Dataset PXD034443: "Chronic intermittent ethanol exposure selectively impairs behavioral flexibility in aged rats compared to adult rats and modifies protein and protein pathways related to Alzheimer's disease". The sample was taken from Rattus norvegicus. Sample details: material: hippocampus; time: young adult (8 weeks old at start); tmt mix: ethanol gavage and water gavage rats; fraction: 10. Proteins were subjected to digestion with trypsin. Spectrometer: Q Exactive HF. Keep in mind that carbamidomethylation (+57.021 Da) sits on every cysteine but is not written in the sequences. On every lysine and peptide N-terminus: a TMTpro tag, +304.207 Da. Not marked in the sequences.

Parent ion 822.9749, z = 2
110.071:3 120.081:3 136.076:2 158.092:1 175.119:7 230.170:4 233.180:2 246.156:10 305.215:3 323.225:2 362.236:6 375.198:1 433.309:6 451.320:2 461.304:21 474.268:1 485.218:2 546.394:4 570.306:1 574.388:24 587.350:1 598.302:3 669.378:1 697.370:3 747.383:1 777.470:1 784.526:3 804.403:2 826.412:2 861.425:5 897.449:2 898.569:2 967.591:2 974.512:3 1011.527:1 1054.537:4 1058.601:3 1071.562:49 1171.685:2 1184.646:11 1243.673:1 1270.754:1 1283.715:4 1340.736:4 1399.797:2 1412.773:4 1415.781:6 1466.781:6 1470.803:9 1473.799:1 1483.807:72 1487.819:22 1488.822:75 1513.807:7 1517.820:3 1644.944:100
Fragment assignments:
y1-NH3+	158.092
y1+	175.119
y2+	246.156
tag ion	305.215
b1+	362.236
y3+	375.198
a2+	433.309
b2+	461.304
y4+	474.268
int. PLGGC	485.218
a3+	546.394
b3+	574.388
y5+	587.350
int. PLGGCL	598.302
y6+	747.383
b5+	784.526
y7+	804.403
y8+	861.425
b7+	898.569
y9+	974.512
y10-NH3+	1054.537
b8+	1058.601
y10+	1071.562
b9+	1171.685
y11+	1184.646
b10+	1270.754
y12+	1283.715
b11+	1399.797
precursor+	1644.944
Candidates, best first:
- GVIPLGGCLVEAR (prob. 0.99)
Modified residues: only the fixed ones; Elemental formula: C66[13C]7H126N18[15N]2O20S; Mass error: -0.1 ppm; Share of listed intensity explained: 54%; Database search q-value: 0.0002; Protein's organism: Rattus norvegicus